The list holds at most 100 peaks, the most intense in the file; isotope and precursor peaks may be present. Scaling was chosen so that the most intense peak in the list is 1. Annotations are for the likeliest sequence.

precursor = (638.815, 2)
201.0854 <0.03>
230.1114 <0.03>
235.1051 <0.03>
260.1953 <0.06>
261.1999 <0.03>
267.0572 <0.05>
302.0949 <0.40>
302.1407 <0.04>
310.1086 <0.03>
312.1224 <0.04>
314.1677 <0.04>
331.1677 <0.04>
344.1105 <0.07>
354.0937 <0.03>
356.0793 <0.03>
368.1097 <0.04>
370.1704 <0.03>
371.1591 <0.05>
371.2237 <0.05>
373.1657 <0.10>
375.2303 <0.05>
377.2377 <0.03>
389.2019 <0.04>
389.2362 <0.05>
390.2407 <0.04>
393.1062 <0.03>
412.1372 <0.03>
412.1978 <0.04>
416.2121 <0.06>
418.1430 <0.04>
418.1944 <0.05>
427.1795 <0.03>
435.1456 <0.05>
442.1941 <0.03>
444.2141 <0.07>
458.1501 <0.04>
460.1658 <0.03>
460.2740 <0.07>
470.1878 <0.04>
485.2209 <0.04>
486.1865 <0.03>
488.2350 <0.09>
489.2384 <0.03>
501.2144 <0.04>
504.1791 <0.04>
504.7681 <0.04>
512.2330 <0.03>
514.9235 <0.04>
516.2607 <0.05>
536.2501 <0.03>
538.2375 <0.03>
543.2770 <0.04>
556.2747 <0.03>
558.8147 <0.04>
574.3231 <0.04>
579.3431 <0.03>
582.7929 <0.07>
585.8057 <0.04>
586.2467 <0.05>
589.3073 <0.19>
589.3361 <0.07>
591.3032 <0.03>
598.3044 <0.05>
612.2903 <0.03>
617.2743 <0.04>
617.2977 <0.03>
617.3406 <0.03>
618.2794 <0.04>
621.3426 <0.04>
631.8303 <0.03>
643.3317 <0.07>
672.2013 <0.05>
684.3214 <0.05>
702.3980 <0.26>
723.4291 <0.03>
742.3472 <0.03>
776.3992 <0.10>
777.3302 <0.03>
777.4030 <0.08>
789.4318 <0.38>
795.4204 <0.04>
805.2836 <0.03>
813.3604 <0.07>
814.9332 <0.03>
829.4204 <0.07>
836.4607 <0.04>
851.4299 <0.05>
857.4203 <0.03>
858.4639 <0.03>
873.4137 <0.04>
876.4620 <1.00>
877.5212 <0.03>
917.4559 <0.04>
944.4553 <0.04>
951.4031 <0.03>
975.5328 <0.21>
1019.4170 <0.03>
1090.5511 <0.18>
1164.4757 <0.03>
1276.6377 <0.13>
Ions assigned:
m/z 260.1953: y(2) +LK
m/z 389.2362: y(3) +E
m/z 460.2740: y(4) +A
m/z 702.3980: y(6) +LE
m/z 789.4318: y(7) +S
m/z 876.4620: y(8) +S
m/z 975.5328: y(9) +V
m/z 1090.5511: y(10) +D
m/z 302.0949: b(3) +GED
m/z 371.2237: y(3)-H2O
m/z 470.1878: b(5)-H2O
m/z 201.0854: int. EA
m/z 314.1677: int. LEA
Candidate peptides: {"GEDVSSLEAELK": "very strong, 99%"}
PTMs: none; Elemental formula: C53H89N13O23; Theoretical neutral mass: 1275.6194 Da; Bonds covered: 8 of 11; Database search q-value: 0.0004; From protein: Glutathione S-transferase omega (LOC113056971, A0A6P6L7L9); Protein positions: 136-147

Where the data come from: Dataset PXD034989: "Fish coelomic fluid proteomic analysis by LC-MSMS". Protease used: trypsin. Instrument for these spectra: timsTOF Pro.